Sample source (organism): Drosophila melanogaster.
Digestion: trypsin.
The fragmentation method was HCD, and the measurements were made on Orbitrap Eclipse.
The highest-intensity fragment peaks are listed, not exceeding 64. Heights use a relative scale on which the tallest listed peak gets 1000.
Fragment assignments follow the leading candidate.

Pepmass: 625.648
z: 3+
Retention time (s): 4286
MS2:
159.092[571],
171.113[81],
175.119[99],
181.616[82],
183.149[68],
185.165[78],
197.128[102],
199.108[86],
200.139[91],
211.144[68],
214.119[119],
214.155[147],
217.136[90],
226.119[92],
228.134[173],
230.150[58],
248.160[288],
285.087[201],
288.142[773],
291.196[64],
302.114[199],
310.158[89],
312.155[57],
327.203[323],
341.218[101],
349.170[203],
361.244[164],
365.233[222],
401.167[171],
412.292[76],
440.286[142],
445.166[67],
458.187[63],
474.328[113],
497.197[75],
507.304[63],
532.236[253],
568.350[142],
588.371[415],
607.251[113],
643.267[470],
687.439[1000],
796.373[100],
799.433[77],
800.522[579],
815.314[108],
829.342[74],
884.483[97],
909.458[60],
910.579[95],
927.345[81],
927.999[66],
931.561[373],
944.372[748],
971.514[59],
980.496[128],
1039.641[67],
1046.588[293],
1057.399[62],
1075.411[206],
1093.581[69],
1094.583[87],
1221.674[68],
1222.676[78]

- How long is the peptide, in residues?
  The peptide has 17 residues.

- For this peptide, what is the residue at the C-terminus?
  Lysine [K].

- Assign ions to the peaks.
  248.160 y2 +TK | 361.244 y3 +I | 474.328 y4 +L | 588.371 y5 +N | 687.439 y6 +V | 800.522 y7 +L | 931.561 y8 +M | 1046.588 y9 +D | 199.108 b2 +PT | 401.167 b4 +SD | 458.187 b5 +G | 643.267 b7 +GQ | 829.342 b8 +W | 944.372 b9 +D | 1075.411 b10 +M | 230.150 y2-18 | 497.197 b6-18 | 927.345 b9-17 | 1057.399 b10-18 | 171.113 a2 | 200.139 internal-NL-28 | 214.119 internal-VN | 228.134 internal-NL | 302.114 internal-WD | 327.203 internal-LVN | 341.218 internal-NLI | 440.286 internal-LVNL | 159.092 imm. W

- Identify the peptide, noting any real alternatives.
  PTSDGGQWDMLVNLITK
Confidence: very strong, 99%